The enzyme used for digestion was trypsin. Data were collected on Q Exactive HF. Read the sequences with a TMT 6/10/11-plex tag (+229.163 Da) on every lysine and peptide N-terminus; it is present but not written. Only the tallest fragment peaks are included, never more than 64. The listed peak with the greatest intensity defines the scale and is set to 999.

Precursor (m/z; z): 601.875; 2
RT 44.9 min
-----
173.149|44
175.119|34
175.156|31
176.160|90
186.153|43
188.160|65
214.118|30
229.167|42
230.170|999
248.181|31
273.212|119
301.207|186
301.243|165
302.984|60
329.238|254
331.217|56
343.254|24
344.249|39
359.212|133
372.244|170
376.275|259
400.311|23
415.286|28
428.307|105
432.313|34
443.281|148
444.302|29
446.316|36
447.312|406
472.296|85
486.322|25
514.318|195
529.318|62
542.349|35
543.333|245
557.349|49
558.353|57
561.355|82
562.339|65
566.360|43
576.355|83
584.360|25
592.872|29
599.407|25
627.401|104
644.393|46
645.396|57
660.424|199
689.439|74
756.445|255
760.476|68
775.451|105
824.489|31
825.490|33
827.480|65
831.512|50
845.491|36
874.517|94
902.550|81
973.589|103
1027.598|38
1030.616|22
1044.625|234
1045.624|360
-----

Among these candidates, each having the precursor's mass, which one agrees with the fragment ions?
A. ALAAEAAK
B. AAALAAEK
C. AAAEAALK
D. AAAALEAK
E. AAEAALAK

Chosen: D (AAAALEAK). Matches among the b and y ions: 6 for A, 10 for B, 8 for C, 14 for D and 8 for E.

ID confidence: firm
Peaks accounted for:
cleaved tag	230.170
y2	447.312
y1	376.275
b6	756.445
b4	514.318
b1	301.207
b2	372.244
b3	443.281
a1	273.212
b5	627.401
y3	576.355
y7	902.550
y4	689.439
y5	760.476
b7	827.480
y6	831.512
a2	344.249
AAA internal	214.118
prec-18^2+	592.872
a3	415.286
a5	599.407
a4	486.322